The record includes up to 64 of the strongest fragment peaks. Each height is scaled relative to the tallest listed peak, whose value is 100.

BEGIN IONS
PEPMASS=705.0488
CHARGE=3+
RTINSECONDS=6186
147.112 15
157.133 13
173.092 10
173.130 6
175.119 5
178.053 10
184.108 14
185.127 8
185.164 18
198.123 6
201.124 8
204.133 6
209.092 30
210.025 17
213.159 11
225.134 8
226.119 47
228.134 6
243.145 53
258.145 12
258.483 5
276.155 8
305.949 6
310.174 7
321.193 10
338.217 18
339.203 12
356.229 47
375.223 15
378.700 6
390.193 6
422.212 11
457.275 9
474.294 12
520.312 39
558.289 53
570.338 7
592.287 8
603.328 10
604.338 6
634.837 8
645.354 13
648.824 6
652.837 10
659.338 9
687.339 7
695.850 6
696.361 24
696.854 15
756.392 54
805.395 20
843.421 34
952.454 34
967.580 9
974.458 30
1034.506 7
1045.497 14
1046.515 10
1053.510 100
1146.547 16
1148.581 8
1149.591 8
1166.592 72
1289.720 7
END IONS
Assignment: ENKGKVVLVTAMSPTPAGEGK
Certainty: 0.99
Elemental formula: C91H157N25O30S
Error: -0.2 ppm
Matched intensity: 28%
Cleavages seen: 10 of 20
Protein: Formate--tetrahydrofolate ligase (fhs, Q99TD2)
Protein positions: 51-71
Observed mass: 2112.125 Da
Order not fixed by the main ion series: E1-V9, P16-A17, G18-E19
Interpreted peaks: 147.112 = y1, 204.133 = y2, 226.119 = PAG internal, 378.700 = y8^2+, 390.193 = y4, 422.212 = y9^2+, 558.289 = y6, 570.338 = b11^2+, 659.338 = y7, 756.392 = y8, 843.421 = y9, 967.580 = b9, 974.458 = y10, 1045.497 = y11, 1146.547 = y12

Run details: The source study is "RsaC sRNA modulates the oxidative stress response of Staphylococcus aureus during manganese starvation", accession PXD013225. Sample origin: Staphylococcus aureus. The sample: material: cytoplasmic proteins; method: label-free nanoLC-MS/MS. The proteins had been digested by trypsin.